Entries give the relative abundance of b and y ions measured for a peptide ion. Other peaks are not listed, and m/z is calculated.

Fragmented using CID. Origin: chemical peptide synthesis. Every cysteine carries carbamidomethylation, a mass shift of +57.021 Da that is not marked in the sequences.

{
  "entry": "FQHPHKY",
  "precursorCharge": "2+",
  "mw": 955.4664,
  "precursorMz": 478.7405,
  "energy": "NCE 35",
  "mass_to_charge": [182.081,276.134,310.176,341.177,388.204,405.206,413.193,447.235,510.246,544.288,647.305,681.347,775.400],
  "height": [18,41,31,27,100,4,73,36,2,72,29,44,13],
  "annotation": ["y1","b2","y2","y5^2+","b6^2+","y6^2+","b3","y3","b4","y4","b5","y5","b6"]
}

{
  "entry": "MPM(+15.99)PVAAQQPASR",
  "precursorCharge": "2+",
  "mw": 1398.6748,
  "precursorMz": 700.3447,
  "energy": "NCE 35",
  "mass_to_charge": [376.136,430.241,512.780,558.299,572.257,586.298,634.824,643.294,686.358,714.331,757.395,828.432,842.390,927.501,970.448,1024.553,1171.589],
  "height": [7,26,12,12,9,64,43,10,16,3,29,38,5,5,10,100,10],
  "annotation": ["b3","y4","y10^2+","y5","b5","y11^2+","y12^2+","b6","y6","b7","y7","y8","b8","y9","b9","y10","y11"]
}

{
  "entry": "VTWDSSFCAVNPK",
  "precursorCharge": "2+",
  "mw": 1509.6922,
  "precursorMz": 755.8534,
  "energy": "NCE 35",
  "mass_to_charge": [244.166,358.208,387.203,457.277,502.230,528.314,589.262,655.795,676.294,688.345,706.319,823.362,835.413,922.445,983.393,1009.477,1054.430,1124.504,1153.498,1267.541,1310.583,1364.594],
  "height": [21,76,1,11,12,17,7,100,5,37,6,7,33,32,6,36,9,25,60,41,13,1],
  "annotation": ["y2","y3","b3","y4","b4","y5","b5","y11^2+","b6","y6","y12^2+","b7","y7","y8","b8","y9","b9","y10","b10","b11","y11","b12"]
}

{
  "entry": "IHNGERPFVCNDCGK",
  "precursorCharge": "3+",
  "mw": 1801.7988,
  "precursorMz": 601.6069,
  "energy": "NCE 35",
  "mass_to_charge": [251.150,364.165,365.193,476.243,479.192,500.205,525.778,548.731,551.257,593.235,626.782,691.303,720.328,753.265,776.835,800.343,828.854,845.365],
  "height": [13,7,3,1,2,2,2,2,1,10,1,1,20,3,100,3,2,4],
  "annotation": ["b2","y3","b3","b8^2+","y4","y8^2+","b9^2+","y9^2+","b5","y5","y10^2+","y11^2+","b12^2+","y6","y13^2+","b13^2+","b14^2+","y14^2+"]
}

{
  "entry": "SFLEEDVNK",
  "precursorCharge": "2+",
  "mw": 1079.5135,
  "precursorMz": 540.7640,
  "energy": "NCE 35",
  "mass_to_charge": [235.108,261.156,302.650,348.192,360.224,423.714,475.251,477.234,497.248,604.294,606.277,721.304,733.336,820.372,846.420,934.415],
  "height": [37,5,5,17,3,25,9,11,5,27,5,3,57,6,100,4],
  "annotation": ["b2","y2","y5^2+","b3","y3","y7^2+","y4","b4","y8^2+","y5","b5","b6","y6","b7","y7","b8"]
}

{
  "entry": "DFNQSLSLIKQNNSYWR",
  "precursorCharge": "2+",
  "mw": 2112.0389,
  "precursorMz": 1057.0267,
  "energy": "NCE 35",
  "mass_to_charge": [361.198,377.146,505.204,524.262,548.270,573.811,592.236,604.812,611.294,637.841,661.354,694.862,704.870,705.320,725.337,751.884,761.412,792.352,795.400,804.928,839.379,868.958,876.931,905.436,925.979,967.438,969.971,999.513,1018.520,1095.533,1146.615,1208.617,1274.674,1321.701,1388.717,1408.733,1502.760,1521.817,1589.792,1608.849,1736.908,1752.855,1938.934],
  "height": [5,3,4,12,5,3,4,2,9,3,3,2,4,8,10,2,6,5,4,3,38,9,8,8,24,99,5,81,17,100,3,60,6,26,5,62,3,19,3,11,2,2,3],
  "annotation": ["y2","b3","b4","y3","y8^2+","b10^2+","b5","y9^2+","y4","b11^2+","y10^2+","b12^2+","y11^2+","b6","y5","b13^2+","y12^2+","b7","b14^2+","y13^2+","y6","y14^2+","b15^2+","b8","y15^2+","y7","b16^2+","y16^2+","b9","y8","b10","y9","b11","y10","b12","y11","b13","y12","b14","y13","y14","b15","b16"]
}

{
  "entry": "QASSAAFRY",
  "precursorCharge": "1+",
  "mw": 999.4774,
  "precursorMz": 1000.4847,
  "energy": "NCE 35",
  "mass_to_charge": [287.135,338.182,485.251,516.241,556.288,627.325,663.310,714.357,801.389,819.411,872.426],
  "height": [5,5,5,7,7,16,7,14,27,100,7],
  "annotation": ["b3","y2","y3","b6","y4","y5","b7","y6","y7","b8","y8"]
}

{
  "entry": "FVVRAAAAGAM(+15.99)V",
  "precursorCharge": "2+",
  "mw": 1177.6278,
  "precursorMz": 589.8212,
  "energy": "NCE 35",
  "mass_to_charge": [247.144,265.122,336.159,346.213,393.180,393.735,422.245,457.764,464.217,466.753,502.314,516.287,531.282,535.254,573.351,606.292,644.388,677.329,715.425,786.462,833.430,843.484,914.521,932.498,1061.556],
  "height": [4,18,5,2,22,3,2,18,28,5,6,1,100,22,4,2,27,5,39,55,4,11,35,7,3],
  "annotation": ["b2","y2","y3","b3","y4","b8^2+","b9^2+","b10^2+","y5","y10^2+","b4","y11^2+","b11^2+","y6","b5","y7","b6","y8","b7","b8","y9","b9","b10","y10","b11"]
}

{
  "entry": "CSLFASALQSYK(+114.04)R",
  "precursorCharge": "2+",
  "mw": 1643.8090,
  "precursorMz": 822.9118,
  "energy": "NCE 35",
  "mass_to_charge": [248.070,361.154,417.257,454.751,490.270,508.222,533.786,569.304,579.260,580.320,642.838,666.292,667.352,699.380,735.856,737.329,742.896,795.411,850.413,908.495,978.471,979.532,1065.503,1066.564,1137.601,1228.567,1284.670,1397.754,1470.705],
  "height": [2,23,18,1,4,11,4,2,10,27,9,6,87,20,2,14,5,87,12,65,13,46,5,100,70,2,35,3,14],
  "annotation": ["b2","b3","y2","y6^2+","y7^2+","b4","y8^2+","y9^2+","b5","y3","y10^2+","b6","y4","y11^2+","b12^2+","b7","y12^2+","y5","b8","y6","b9","y7","b10","y8","y9","b11","y10","y11","b12"]
}

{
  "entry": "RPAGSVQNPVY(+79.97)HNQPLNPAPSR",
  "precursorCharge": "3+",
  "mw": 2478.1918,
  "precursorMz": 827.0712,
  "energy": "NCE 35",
  "mass_to_charge": [254.161,262.151,264.150,284.664,321.172,325.198,348.693,359.204,377.714,382.220,405.714,426.240,430.241,454.241,469.252,490.270,503.775,527.294,568.320,615.821,625.290,641.337,693.819,696.379,737.335,750.841,754.421,786.870,810.422,835.396,851.473,863.396,892.417,907.474,919.939,956.447,976.960,979.532,1006.543,1025.486,1049.497,1061.005,1078.008,1093.575,1113.526,1153.047,1162.053,1230.634,1249.573,1473.663,1572.732,1628.733],
  "height": [25,2,2,3,4,6,2,22,2,5,10,4,7,13,5,4,10,67,35,18,12,61,16,17,18,24,23,32,100,6,85,8,11,3,10,4,18,17,17,6,2,6,16,23,47,4,6,14,8,3,1,3],
  "annotation": ["b2","y2","y5^2+","b6^2+","y6^2+","b3","b7^2+","y3","y7^2+","b4","b8^2+","y8^2+","y4","b9^2+","b5","y9^2+","b10^2+","y5","b6","y11^2+","b11^2+","y6","b12^2+","b7","y12^2+","b13^2+","y7","y13^2+","b8","y14^2+","y8","b15^2+","y15^2+","b9","b16^2+","y16^2+","b17^2+","y9","b10","b18^2+","y18^2+","b19^2+","y19^2+","y10","y20^2+","b21^2+","y21^2+","y11","b11","y12","y13","b14"]
}

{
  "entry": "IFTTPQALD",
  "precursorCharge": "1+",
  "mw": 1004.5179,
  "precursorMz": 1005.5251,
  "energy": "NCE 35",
  "mass_to_charge": [463.255,543.277,644.325,688.366,745.373,759.404,872.488,892.441],
  "height": [2,100,15,7,11,22,64,2],
  "annotation": ["b4","y5","y6","b6","y7","b7","b8","y8"]
}

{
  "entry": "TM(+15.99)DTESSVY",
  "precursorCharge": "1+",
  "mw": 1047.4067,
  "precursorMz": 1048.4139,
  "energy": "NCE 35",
  "mass_to_charge": [364.117,465.165,584.256,594.208,681.240,685.304,768.272,800.331,867.340],
  "height": [7,4,3,15,13,6,15,1,100],
  "annotation": ["b3","b4","y5","b5","b6","y6","b7","y7","b8"]
}

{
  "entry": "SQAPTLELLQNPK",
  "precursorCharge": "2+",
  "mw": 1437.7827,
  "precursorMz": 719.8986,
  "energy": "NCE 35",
  "mass_to_charge": [216.098,244.166,287.135,358.208,485.235,486.267,528.308,576.835,598.320,599.351,612.353,676.383,712.435,727.362,840.446,841.478,953.530,954.562,1055.609,1081.589,1152.662,1195.632,1223.699],
  "height": [10,6,21,18,1,17,1,65,11,22,69,1,19,2,9,35,13,12,5,19,100,10,31],
  "annotation": ["b2","y2","b3","y3","b5","y4","y9^2+","y10^2+","b6","y5","y11^2+","y12^2+","y6","b7","b8","y7","b9","y8","y9","b10","y10","b11","y11"]
}